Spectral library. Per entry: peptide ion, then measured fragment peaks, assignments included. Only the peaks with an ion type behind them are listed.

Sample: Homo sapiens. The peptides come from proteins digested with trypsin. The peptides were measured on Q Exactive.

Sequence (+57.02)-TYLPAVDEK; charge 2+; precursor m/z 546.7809
102.056  29 = imm E
129.103  178 = y1-H2O
130.087  62 = y1-NH3
131.082  279 = a1
136.076  138 = imm Y
147.113  143 = y1
169.097  89 = int PA
171.113  52 = int AV
258.145  146 = y2-H2O
268.165  75 = int PAV
276.159  196 = y2
282.181  23 = int LPA
294.145  999 = a2
304.129  52 = b2-H2O
322.140  462 = b2
329.674  32 = y6++
383.193  202 = int PAVD
391.182  151 = y3
435.219  39 = b3
490.251  79 = y4
512.237  74 = int PAVDE
561.287  53 = y5
640.329  43 = y6-H2O
658.341  739 = y6
753.417  34 = y7-H2O
771.424  326 = y7
934.489  54 = y8
Assignment confidence: 0.85

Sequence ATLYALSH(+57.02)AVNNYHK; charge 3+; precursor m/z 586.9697
110.071  996 = imm H
129.102  923 = y1-H2O
130.086  129 = y1-NH3
136.075  935 = imm Y
145.097  999 = a2
147.112  325 = y1
155.082  279 = b2-H2O
173.092  897 = b2
187.144  442 = int TL-CO
215.138  132 = int TL
235.106  112 = int YA
249.159  535 = int LY-CO
266.162  156 = y2-H2O
268.165  820 = b3-H2O
277.155  329 = int LY
284.171  369 = y2
447.229  129 = y3
620.317  170 = y10++
655.830  462 = y11++
675.319  139 = y5
737.368  455 = y12++
737.864  537 = y12++ 13C
793.901  121 = y13++
794.407  166 = y13++ 13C
845.425  183 = y7
1039.490  137 = y8
Assignment confidence: 0.90

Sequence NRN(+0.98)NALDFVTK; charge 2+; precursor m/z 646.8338
112.088  42 = imm R-NH3
120.081  469 = imm F
129.102  999 = y1-H2O
130.086  511 = y1-NH3
147.113  639 = y1
201.123  73 = int VT
230.150  124 = y2-H2O
248.160  739 = y2
271.151  137 = b2
347.227  67 = y3
386.177  419 = b3
400.189  118 = b7++
494.297  218 = y4
571.263  42 = b5
637.823  60 = parent-H2O++
638.316  140 = parent-NH3++
684.343  121 = b6
799.371  582 = b7
907.482  174 = y8
946.439  374 = b8
1017.512  235 = a9
1022.511  45 = y9
1045.511  317 = b9
1146.559  55 = b10
Assignment confidence: 0.98

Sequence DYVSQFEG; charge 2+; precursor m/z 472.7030
101.071  121 = imm Q
102.055  428 = imm E
120.081  999 = imm F
136.076  171 = imm Y
187.071  407 = y2-H2O
187.107  88 = int VS
198.088  19 = int SQ-H2O
205.083  22 = y2
216.097  154 = int SQ
249.123  79 = int FE-CO
251.102  594 = a2
277.118  173 = int FE
279.097  414 = b2
297.155  47 = int VSQ-H2O
315.167  50 = int VSQ
334.136  14 = y3-H2O
352.150  41 = y3
363.166  27 = int SQF
378.166  197 = b3
447.189  22 = b4-H2O
465.197  26 = b4
480.215  18 = y4
575.243  25 = b5-H2O
593.250  18 = b5
740.323  20 = b6
Assignment confidence: 0.95